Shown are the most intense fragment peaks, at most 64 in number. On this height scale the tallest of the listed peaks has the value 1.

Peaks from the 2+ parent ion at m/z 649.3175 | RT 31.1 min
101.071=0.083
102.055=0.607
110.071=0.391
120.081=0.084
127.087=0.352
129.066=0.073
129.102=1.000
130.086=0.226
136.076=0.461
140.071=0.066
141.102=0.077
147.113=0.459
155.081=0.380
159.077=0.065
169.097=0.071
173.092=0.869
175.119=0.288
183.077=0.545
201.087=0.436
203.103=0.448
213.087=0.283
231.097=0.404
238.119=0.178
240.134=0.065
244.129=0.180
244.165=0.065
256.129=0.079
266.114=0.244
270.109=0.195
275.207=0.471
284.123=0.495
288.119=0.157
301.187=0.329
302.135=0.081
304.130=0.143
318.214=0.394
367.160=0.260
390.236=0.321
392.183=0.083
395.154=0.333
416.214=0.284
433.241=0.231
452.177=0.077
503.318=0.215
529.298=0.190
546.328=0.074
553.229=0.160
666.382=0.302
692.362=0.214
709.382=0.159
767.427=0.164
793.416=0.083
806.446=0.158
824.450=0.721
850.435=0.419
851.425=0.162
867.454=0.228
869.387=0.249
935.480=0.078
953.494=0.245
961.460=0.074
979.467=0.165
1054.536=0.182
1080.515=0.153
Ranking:
- EATEGTYIDK(+43.01)K: uncertain, 45%
Matched peaks:
ion	m/z
a1	102.055
y1-H2O	129.102
y1-NH3	130.086
immonium Y	136.076
y1	147.113
internal-GT	159.077
a2	173.092
b2-H2O	183.077
b2	201.087
internal-TE-CO	203.103
internal-TE-H2O	213.087
internal-TE	231.097
internal-TEG-H2O	270.109
b3-H2O	284.123
internal-TEG	288.119
y2-NH3	301.187
b3	302.135
y2	318.214
internal-YID	392.183
y3-NH3	416.214
y3	433.241
y4-NH3	529.298
y4	546.328
y5-NH3	692.362
y5	709.382
y6-NH3	793.416
y7-NH3	850.435
y7	867.454
y8-NH3	979.467
y9-NH3	1080.515

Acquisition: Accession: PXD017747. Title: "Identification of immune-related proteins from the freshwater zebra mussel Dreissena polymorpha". The sample originates from Dreissena polymorpha. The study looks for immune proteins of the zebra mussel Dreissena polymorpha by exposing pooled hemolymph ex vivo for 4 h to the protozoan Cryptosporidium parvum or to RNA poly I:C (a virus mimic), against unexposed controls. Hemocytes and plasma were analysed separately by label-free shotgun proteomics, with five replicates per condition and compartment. Protease: trypsin. Analysis was carried out on Q Exactive HF.